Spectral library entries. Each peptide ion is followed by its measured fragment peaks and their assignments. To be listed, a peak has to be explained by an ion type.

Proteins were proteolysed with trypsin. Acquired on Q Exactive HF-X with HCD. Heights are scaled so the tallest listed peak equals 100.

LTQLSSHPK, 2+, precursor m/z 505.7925
101.073 44 immonium Q
110.073 50 immonium H
129.104 100 y(1)-H2O
130.088 43 y(1)-NH3
147.115 58 y(1)
187.147 68 a(2)
197.131 32 b(2)-H2O
212.105 12 internal TQ-H2O
215.141 38 b(2)
226.157 15 y(2)-H2O
230.116 31 internal TQ
244.169 73 y(2)
325.191 32 b(3)-H2O
343.202 20 b(3)
389.719 50 y(7)-H2O 2+
390.213 61 y(7)-NH3 2+
425.221 15 internal LSSH
449.250 29 y(8) 2+
468.266 14 y(4)
496.789 12 precursor-H2O 2+
555.296 84 y(5)
668.381 90 y(6)
778.431 13 y(7)-H2O
779.415 41 y(7)-NH3
796.442 52 y(7)
897.492 28 y(8)
Chance of being right: 0.99

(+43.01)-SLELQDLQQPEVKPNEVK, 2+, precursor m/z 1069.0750
129.104 6 y(1)-H2O
130.088 6 y(1)-NH3
147.114 12 y(1)
226.121 24 b(2)-H2O
242.153 6 internal LQ
243.136 11 internal LE
244.132 14 b(2)
246.184 14 y(2)
326.175 5 internal PEV
341.150 7 internal PNE
357.181 21 internal LQD
373.176 90 b(3)
440.218 7 internal PNEV
485.239 9 internal QDLQ
486.264 51 b(4)
568.315 7 y(5)-H2O
586.326 83 y(5)
614.319 9 b(5)
704.904 7 y(12) 2+
711.337 4 b(6)-H2O
714.423 34 y(6)
729.349 30 b(6)
813.492 11 y(7)
825.412 5 b(7)-NH3
826.445 7 y(14) 2+
842.436 18 b(7)
882.991 11 y(15) 2+
883.490 14 y(15) 2+ iso1
947.513 5 y(16) 2+
1004.054 6 y(17) 2+
1004.551 10 y(17) 2+ iso1
1022.572 5 y(9)-NH3
1039.589 100 y(9)
1060.561 34 precursor-NH3 2+
1061.062 49 precursor-NH3 2+ iso1
1098.553 11 b(9)
1149.637 6 y(10)-H2O
1150.625 20 y(10)-NH3
1167.652 15 y(10)
1278.685 12 y(11)-NH3
1295.710 15 y(11)
1408.795 11 y(12)
1523.826 15 y(13)
1651.889 6 y(14)
Chance of being right: 0.90

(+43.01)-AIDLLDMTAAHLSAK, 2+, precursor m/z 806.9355
115.052 14 b(1)
129.104 6 y(1)-H2O
147.115 8 y(1)
200.142 5 a(2)
218.152 6 y(2)
228.137 18 b(2)
229.121 16 internal ID
305.188 13 y(3)
342.207 12 internal IDL
343.165 100 b(3)
418.273 8 y(4)
428.256 14 a(4)
456.250 46 b(4)
555.334 14 y(5)
569.329 14 b(5)
579.313 4 y(11) 2+
626.370 12 y(6)
635.855 5 y(12) 2+
684.370 6 b(6)
693.365 5 y(13) 2+
697.409 15 y(7)
749.909 7 y(14) 2+
798.454 25 y(8)
929.499 21 y(9)
1026.525 4 y(10)-H2O
1044.527 62 y(10)
1139.604 4 y(11)-H2O
1157.610 44 y(11)
1270.693 9 y(12)
1385.731 14 y(13)
Chance of being right: 0.85

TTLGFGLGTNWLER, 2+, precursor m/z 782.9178
120.083 15 immonium F
159.094 100 immonium W
175.123 19 y(1)
185.094 16 b(2)-H2O
203.105 18 b(2)
298.180 20 b(3)-H2O
304.166 6 y(2)
373.215 7 b(4)
502.270 20 b(5)-H2O
603.332 7 y(4)
717.378 6 y(5)
818.422 8 y(6)
875.448 43 y(7)
988.534 13 y(8)
1045.555 41 y(9)
1192.629 13 y(10)
1249.648 28 y(11)
Chance of being right: 0.99